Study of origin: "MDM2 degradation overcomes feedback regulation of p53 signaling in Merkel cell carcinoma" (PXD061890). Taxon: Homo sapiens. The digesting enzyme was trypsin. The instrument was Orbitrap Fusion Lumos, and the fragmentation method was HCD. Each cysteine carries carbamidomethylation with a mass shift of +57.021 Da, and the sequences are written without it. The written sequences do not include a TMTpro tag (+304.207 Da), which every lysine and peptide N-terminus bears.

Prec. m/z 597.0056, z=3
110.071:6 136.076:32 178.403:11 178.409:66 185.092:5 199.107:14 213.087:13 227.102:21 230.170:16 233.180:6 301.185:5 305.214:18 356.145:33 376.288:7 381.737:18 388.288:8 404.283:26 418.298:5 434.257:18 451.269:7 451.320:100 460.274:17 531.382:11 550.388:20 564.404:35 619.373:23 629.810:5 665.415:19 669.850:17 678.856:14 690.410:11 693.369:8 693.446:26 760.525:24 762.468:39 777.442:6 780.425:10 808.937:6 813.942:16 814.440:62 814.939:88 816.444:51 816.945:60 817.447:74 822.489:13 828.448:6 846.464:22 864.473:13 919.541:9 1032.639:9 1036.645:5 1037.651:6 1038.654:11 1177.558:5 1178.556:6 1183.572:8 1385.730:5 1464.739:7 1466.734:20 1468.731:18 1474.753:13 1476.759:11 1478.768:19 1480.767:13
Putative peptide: VSQASSYPDVK (prob. 99%)
Modifications: only the fixed ones
Chemical formula: C67[13C]14H131N15[15N]4O25
Calculated monoisotopic mass: 1787.9915 Da
Cleavages seen: 9 of 10
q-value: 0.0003
Protein match: Protein TANC2 (TANC2, Q9HCD6)
Protein positions: 1938-1948
Precursor neutral mass: 1787.995 Da
Order not shown by the fragments: S2-Q3
Ions assigned:
451.320,y1+
762.468,y4+
136.076,imm. Y
404.283,b1+
619.373,b3+
846.464,b6-H2O+
550.388,y2+
665.415,y3+
381.737,y4++
305.214,cleaved tag
864.473,b6+
690.410,b4+
693.369,y10++
376.288,a1+
777.442,b5+
1385.730,y10+